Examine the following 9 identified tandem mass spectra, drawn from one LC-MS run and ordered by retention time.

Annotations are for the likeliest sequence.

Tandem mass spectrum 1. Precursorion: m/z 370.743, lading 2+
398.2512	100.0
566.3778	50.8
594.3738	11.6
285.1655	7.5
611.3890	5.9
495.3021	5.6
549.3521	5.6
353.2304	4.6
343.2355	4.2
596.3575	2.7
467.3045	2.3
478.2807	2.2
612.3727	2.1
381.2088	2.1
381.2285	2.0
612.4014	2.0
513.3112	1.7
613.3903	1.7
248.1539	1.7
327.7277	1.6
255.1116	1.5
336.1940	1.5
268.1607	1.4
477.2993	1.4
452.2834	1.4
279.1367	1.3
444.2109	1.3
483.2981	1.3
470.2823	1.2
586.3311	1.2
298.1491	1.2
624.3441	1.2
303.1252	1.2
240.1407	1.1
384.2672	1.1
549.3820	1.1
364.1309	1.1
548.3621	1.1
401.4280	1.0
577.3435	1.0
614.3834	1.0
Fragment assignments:
343.2355,y3 +PVK
285.1655,b3 +RAG
398.2512,b4 +L
495.3021,b5 +P
248.1539,b5 2+
594.3738,b6 +V
381.2285,b4-NH3
477.2993,b5-H2O
478.2807,b5-NH3
577.3435,b6-NH3
467.3045,a5
566.3778,a6
Possible identities:
- RAGLPVK (0.85)
Share of listed intensity explained: 78% | Stretches of unproven order: R1-G3

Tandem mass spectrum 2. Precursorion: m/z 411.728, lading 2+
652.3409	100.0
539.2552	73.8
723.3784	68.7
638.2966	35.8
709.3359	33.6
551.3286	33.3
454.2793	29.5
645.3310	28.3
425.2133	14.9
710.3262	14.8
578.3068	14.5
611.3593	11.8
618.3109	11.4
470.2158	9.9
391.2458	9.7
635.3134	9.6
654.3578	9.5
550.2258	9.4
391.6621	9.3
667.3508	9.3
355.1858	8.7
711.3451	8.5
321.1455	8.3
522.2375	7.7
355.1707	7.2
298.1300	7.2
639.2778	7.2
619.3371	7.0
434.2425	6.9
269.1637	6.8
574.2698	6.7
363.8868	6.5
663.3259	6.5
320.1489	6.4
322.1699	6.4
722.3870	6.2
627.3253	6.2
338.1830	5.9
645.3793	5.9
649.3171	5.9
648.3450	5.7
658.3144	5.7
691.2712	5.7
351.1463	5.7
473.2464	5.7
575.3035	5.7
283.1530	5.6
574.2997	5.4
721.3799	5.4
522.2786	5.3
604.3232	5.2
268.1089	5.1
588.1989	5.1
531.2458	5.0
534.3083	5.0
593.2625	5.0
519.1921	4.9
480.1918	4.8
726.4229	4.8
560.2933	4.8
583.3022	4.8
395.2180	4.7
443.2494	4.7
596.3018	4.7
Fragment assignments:
338.1830,y2 +YR
425.2133,y3 +S
539.2552,y4 +N
652.3409,y5 +L
723.3784,y6 +A
522.2375,y4-NH3
635.3134,y5-NH3
Possible identities:
- VALNSYR (0.99)
Share of listed intensity explained: 35% | Stretches of unproven order: Y6-R7

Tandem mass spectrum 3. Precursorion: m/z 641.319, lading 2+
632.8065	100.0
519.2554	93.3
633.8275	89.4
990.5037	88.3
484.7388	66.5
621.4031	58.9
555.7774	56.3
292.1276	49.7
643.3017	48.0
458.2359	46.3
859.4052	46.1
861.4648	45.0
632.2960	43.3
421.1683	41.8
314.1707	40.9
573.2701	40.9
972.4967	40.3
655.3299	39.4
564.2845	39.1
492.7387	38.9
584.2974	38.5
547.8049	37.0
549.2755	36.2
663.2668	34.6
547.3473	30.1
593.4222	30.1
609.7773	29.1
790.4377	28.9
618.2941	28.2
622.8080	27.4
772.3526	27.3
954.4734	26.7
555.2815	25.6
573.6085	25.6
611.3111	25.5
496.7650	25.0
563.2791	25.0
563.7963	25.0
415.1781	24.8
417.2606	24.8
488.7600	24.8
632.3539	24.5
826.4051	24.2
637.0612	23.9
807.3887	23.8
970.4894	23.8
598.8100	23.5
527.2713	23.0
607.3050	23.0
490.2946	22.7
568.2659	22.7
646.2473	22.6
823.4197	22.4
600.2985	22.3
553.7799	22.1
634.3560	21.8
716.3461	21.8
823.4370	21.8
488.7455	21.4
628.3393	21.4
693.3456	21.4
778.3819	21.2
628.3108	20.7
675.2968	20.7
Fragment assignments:
547.3473,y5
790.4377,y7 +EN
861.4648,y8 +A
990.5037,y9 +E
292.1276,b2 +YQ
421.1683,b3 +E
972.4967,y9-H2O
632.8065,precursor-NH3 2+
Possible identities:
- YQEAENTVSLK (0.90)
Share of listed intensity explained: 19% | Stretches of unproven order: Y1-Q2, E5-N6, T7-K11

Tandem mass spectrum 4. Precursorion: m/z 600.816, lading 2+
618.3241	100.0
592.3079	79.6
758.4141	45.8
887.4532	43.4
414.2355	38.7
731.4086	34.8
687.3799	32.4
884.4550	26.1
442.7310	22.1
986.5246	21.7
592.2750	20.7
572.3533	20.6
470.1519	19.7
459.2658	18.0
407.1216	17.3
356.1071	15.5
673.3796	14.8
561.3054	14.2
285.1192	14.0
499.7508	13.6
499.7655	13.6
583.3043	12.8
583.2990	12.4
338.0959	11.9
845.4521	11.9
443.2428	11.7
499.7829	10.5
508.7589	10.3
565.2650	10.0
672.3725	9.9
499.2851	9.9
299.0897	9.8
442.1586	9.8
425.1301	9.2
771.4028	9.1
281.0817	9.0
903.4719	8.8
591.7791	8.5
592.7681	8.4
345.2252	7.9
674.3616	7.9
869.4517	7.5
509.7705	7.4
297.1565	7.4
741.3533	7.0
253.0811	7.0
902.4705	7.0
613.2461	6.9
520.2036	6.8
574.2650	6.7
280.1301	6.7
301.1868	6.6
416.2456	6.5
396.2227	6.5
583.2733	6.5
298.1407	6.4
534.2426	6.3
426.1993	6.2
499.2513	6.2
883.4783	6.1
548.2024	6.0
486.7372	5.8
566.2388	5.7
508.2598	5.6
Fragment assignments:
687.3799,y6
758.4141,y7 +A
887.4532,y8 +E
869.4517,y8-H2O
592.3079,precursor-NH3 2+
Possible identities:
- AEIEALNVADR (0.90)
Share of listed intensity explained: 21% | Stretches of unproven order: A1-I3, L6-R11

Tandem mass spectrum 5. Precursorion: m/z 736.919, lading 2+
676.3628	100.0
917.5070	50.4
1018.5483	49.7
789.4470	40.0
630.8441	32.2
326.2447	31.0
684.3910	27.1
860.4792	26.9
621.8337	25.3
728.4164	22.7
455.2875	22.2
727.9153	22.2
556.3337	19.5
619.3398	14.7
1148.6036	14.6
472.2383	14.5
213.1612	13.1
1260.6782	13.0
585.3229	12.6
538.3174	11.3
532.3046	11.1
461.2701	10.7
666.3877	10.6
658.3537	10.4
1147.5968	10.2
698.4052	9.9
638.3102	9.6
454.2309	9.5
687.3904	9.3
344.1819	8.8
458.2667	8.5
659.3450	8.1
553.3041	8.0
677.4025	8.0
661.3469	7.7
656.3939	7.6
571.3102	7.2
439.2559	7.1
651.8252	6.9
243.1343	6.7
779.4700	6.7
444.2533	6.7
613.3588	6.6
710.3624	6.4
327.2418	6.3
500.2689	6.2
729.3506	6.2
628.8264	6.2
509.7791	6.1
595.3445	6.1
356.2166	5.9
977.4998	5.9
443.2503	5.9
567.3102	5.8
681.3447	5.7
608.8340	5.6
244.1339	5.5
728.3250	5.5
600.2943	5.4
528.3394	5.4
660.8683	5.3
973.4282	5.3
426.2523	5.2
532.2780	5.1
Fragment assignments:
461.2701,y4
532.3046,y5 +A
619.3398,y6 +S
676.3628,y7 +G
789.4470,y8 +L
860.4792,y9 +A
917.5070,y10 +G
1018.5483,y11 +T
509.7791,y11 2+
1147.5968,y12 +E
1260.6782,y13 +L
630.8441,y13 2+
687.3904,y14 2+ +I
213.1612,b2 +VI
326.2447,b3 +L
455.2875,b4 +E
556.3337,b5 +T
613.3588,b6 +G
684.3910,b7 +A
658.3537,y7-H2O
659.3450,y7-NH3
621.8337,y13-H2O 2+
538.3174,b5-H2O
595.3445,b6-H2O
666.3877,b7-H2O
779.4700,b8-H2O
528.3394,a5
656.3939,a7
727.9153,precursor-H2O 2+
728.4164,precursor-NH3 2+
243.1343,int LE
344.1819,int LET
356.2166,int ILE
Possible identities:
- VILETGALGSASNIK (0.99)
Share of listed intensity explained: 74% | Protein match: Deoxyribose-phosphate aldolase (deoC, A0A5C6LEJ6) | Protein's organism: Phocaeicola dorei | Stretches of unproven order: S12-K15

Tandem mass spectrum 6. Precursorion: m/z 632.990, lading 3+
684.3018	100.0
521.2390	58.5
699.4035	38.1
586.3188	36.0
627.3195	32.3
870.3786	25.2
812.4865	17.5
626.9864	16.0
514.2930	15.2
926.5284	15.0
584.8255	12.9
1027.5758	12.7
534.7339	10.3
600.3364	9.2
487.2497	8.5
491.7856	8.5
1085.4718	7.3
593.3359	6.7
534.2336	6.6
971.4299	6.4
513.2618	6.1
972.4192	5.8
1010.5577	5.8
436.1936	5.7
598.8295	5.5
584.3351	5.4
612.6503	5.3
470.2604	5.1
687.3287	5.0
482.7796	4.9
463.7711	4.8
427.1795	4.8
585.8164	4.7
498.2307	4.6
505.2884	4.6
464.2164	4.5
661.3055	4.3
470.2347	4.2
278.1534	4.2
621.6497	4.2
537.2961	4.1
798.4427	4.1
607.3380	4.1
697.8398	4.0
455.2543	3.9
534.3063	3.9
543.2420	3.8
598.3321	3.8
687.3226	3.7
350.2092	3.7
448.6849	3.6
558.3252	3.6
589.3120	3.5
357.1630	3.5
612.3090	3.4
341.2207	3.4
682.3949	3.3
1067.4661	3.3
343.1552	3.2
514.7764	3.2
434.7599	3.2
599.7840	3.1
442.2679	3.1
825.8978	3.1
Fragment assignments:
278.1534,y2 +MK
464.2164,y4 +GE
521.2390,y5 +G
684.3018,y6 +Y
870.3786,y7 +W
971.4299,y8 +T
1085.4718,y9 +N
543.2420,y9 2+
599.7840,y10 2+ +L
487.2497,b4
586.3188,b5 +V
699.4035,b6 +I
350.2092,b6 2+
812.4865,b7 +L
926.5284,b8 +N
463.7711,b8 2+
1027.5758,b9 +T
514.2930,b9 2+
607.3380,b10 2+ +W
427.1795,y7-NH3 2+
1067.4661,y9-H2O
534.2336,y9-H2O 2+
825.8978,y14-NH3 2+
455.2543,b8-NH3 2+
1010.5577,b9-NH3
505.2884,b9-H2O 2+
598.3321,b10-H2O 2+
558.3252,a5
626.9864,precursor-H2O 3+
627.3195,precursor-NH3 3+
341.2207,int QVI
442.2679,int ILNT
470.2604,int EQVI
598.8295,b10-H2O 2+ iso1
Possible identities:
- TKEQVILNTWYGGEMK (0.99)
Share of listed intensity explained: 75% | Protein match: Phosphoenolpyruvate carboxykinase (ATP) (pckA, A0A5C6KYV7) | Protein's organism: Phocaeicola dorei | Stretches of unproven order: T1-Q4, G13-E14, M15-K16

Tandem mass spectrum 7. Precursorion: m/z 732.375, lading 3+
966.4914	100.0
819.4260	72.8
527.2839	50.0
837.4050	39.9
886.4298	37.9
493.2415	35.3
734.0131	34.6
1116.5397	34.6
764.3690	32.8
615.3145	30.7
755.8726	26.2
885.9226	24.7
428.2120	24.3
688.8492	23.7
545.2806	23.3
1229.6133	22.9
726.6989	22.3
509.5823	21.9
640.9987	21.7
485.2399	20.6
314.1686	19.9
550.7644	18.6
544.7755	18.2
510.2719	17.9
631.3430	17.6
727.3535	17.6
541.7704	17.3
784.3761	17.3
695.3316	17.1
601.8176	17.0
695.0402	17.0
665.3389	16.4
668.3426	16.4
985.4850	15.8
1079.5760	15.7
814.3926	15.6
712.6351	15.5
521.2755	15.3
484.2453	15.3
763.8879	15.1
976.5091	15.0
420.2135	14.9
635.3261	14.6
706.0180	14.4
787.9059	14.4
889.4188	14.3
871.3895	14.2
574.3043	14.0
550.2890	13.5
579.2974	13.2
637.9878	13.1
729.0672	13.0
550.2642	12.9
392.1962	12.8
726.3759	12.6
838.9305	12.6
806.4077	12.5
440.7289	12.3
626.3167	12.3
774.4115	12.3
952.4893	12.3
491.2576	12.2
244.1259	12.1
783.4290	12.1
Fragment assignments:
631.3430,y5
819.4260,y7 +ST
966.4914,y8 +F
1079.5760,y9 +I
1116.5397,b10
1229.6133,b11 +I
615.3145,b11 2+
688.8492,b12 2+ +F
440.7289,b8-H2O 2+
484.2453,b9-H2O 2+
550.2642,b10-NH3 2+
726.3759,precursor-H2O 3+
726.6989,precursor-NH3 3+
485.2399,int ENQL
Possible identities:
- IDKLNQADSMIFSTENQLK (0.90)
Share of listed intensity explained: 31% | Protein match: Chaperone protein DnaK (dnaK, A0A076IPJ1) | Protein's organism: Phocaeicola dorei | Stretches of unproven order: I1-M10, S13-T14, E15-K19

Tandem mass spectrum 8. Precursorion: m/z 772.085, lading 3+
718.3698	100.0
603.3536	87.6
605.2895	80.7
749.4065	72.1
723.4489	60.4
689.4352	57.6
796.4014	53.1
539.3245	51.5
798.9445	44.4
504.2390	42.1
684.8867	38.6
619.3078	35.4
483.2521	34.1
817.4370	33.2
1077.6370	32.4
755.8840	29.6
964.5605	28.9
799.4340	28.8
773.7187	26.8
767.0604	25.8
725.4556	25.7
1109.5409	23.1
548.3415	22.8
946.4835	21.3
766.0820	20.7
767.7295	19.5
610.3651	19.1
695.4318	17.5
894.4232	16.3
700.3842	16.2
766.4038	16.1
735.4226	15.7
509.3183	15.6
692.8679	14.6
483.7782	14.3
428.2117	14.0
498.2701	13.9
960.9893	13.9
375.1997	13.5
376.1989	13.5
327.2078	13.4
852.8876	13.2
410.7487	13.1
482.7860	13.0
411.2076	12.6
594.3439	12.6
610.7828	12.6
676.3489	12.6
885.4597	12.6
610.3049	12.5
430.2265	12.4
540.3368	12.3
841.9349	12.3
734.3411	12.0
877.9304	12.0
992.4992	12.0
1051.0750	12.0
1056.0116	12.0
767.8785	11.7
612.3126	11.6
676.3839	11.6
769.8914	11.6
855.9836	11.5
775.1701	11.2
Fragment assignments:
375.1997,y4
504.2390,y5 +E
605.2895,y6 +T
718.3698,y7 +I
817.4370,y8 +V
946.4835,y9 +E
1109.5409,y10 +Y
619.3078,y11 2+ +Q
796.4014,y15 2+
509.3183,b5
610.3651,b6 +T
723.4489,b7 +L
410.7487,b8 2+ +P
964.5605,b10 +SG
482.7860,b10 2+
1077.6370,b11 +L
539.3245,b11 2+
603.3536,b12 2+ +Q
684.8867,b13 2+ +Y
749.4065,b14 2+ +E
798.9445,b15 2+ +V
799.4340,y8-H2O
610.3049,y11-H2O 2+
610.7828,y11-NH3 2+
594.3439,b12-H2O 2+
676.3839,b13-NH3 2+
766.0820,precursor-H2O 3+
766.4038,precursor-NH3 3+
483.2521,int PSGLQ
Possible identities:
- RPGVVTLPSGLQYEVITEGNGK (0.98)
Share of listed intensity explained: 64% | Protein match: Peptidyl-prolyl cis-trans isomerase (CE91St7_17050, A0A076II47) | Protein's organism: Phocaeicola dorei | Stretches of unproven order: R1-V5, S9-G10, G19-K22

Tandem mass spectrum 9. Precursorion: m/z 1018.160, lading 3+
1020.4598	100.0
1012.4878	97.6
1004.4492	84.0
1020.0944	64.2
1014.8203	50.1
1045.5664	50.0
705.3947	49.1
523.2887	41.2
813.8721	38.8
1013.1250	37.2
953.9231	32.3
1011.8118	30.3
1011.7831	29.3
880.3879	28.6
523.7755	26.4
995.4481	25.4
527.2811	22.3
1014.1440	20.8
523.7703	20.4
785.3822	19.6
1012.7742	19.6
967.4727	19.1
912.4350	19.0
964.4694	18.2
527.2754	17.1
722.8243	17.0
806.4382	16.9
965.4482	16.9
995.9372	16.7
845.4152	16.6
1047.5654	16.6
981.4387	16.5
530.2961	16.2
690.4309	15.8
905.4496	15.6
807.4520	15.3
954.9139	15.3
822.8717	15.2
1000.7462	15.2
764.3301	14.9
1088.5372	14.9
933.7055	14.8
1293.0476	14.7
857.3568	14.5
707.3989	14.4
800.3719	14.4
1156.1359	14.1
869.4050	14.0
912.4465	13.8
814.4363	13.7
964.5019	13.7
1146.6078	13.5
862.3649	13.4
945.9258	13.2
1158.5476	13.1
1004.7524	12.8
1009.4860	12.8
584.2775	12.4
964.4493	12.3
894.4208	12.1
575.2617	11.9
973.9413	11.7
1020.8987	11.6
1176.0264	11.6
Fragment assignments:
705.3947,y6
806.4382,y7 +T
1045.5664,y10 +PAA
523.2887,y10 2+
1146.6078,y11 +T
905.4496,y17 2+
785.3822,b7
722.8243,b13 2+
822.8717,b15 2+ +TV
880.3879,b16 2+ +D
953.9231,b17 2+ +F
1004.4492,b18 2+ +T
764.3301,b14-H2O 2+
813.8721,b15-H2O 2+
995.4481,b18-H2O 2+
995.9372,b18-NH3 2+
1012.4878,precursor-NH3 3+
Possible identities:
- DGDREVLQDTNNSTVDFTPAATPSLFNK (0.90)
Share of listed intensity explained: 38% | Stretches of unproven order: D1-L7, Q8-N11, N12-S13, T14-V15, P19-A21, P23-K28

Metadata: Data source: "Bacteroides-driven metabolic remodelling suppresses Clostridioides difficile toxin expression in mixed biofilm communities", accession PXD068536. The sample was sourced from Phocaeicola dorei CL02T00C15. Experimental condition: strain: CL02T00C15; medium: SAB+ broth. Protease used: trypsin. Acquired on timsTOF Pro.